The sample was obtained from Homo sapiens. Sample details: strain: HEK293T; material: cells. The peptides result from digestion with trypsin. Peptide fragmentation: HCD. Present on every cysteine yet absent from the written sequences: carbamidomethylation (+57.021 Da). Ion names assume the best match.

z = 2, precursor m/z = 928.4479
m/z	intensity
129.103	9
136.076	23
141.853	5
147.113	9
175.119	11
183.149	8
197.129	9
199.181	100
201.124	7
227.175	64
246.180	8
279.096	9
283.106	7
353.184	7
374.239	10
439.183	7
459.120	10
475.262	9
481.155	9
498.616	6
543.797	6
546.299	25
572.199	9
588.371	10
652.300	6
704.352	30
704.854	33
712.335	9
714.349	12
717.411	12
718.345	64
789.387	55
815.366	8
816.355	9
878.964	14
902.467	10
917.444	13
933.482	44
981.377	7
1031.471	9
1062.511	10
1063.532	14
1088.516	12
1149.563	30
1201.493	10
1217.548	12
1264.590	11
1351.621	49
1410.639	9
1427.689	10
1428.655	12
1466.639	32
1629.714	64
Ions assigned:
147.113  y1
246.180  y2
374.239  y3
588.371  y5
717.411  y6
933.482  y8
1149.563  y10
1264.590  y11
1351.621  y12
1466.639  y13
1629.714  y14
815.366  y14(2+)
227.175  b2
129.103  y1-H2O
199.181  a2
279.096  YD internal
481.155  YDSD internal
136.076  imm(Y)
Possible identities:
1. IIYDSDSESEETLQVK (0.99)
Modifications: none
Elemental formula: C79H126N18O33
Theoretical neutral mass: 1854.8735 Da
Precursor mass error: +4.2 ppm
Backbone bonds with an ion: 11 of 15
Protein match: Replication factor C subunit 1 (RFC1, P35251)
Position in protein: 65-80
Order not fixed by the main ion series: S7-E8, S9-E10, T12-L13
Probable second peptide in the scan: EIQQELSSGRNEGQLNGETNTPIEGNQAGDAAASAR, 4+, precursor 928.94. Ions: y1 175.119, y5 475.262, y6 546.299, y8 718.345, y9 789.387, y10 917.444, y13 1217.548, y15 1427.689